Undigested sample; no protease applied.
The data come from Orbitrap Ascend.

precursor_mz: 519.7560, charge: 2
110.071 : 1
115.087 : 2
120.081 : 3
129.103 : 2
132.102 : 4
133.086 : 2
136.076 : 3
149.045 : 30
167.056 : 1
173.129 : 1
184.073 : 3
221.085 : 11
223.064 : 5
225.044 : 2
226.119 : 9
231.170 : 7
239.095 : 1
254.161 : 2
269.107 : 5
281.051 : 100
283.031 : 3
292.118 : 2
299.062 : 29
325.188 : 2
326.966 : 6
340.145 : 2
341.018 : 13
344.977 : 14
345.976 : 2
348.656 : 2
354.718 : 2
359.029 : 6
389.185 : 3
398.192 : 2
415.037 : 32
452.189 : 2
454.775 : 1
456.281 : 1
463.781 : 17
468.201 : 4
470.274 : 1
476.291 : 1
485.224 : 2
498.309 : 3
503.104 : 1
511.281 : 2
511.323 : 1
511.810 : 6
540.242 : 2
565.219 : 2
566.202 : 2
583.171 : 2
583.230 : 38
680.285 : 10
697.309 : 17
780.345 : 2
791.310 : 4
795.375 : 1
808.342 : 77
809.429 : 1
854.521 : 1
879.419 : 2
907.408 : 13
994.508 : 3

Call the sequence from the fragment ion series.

The precursor ion (m/z 519.7560, charge 2+) has a neutral mass of 1037.497 Da.

y ladder, starting at 19.018 for water plus a proton, read from the C-terminus:
y1 132.102: +113.084 = L/I
y2 231.170: +99.068 = V
y4 456.281: +225.111 = a gap, perhaps P + Q
Last y -> MH+ (whole peptide): 582.22 = unidentified residues

b ladder, starting at 1.007 for a proton, read from the N-terminus:
b2 269.107: +268.100 = a gap, perhaps H + M
b3 340.145: +71.038 = A
b4 468.201: +128.056 = Q
b5 583.230: +115.029 = D
b6 680.285: +97.055 = P
b7 808.342: +128.057 = Q
b8 907.408: +99.066 = V
End of the b ladder to MH+ - H2O: 113.09 = L/I

Reading, N- to C-terminus: [gap 268.100]AQDPQVL (unresolved stretches are given as masses). I and L are not distinguished.

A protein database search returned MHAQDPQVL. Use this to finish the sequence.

MH weighs 268.099, for the gap of 268.100.
Peptide mass: 1037.496 Da (calculated).

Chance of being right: 99%
Peaks accounted for: b7 808.342 | b5 583.230 | b8 907.408 | b6 680.285 | y2 231.170 | b2 269.107 | b7-NH3 791.310 | b4 468.201 | y1 132.102 | b3 340.145 | a7 780.345 | b5-H2O 565.219 | a8 879.419 | b5-NH3 566.202 | int. PQV 325.188 | b5²⁺ 292.118 | int. HAQD 452.189 | y4 456.281 | imm(H) 110.071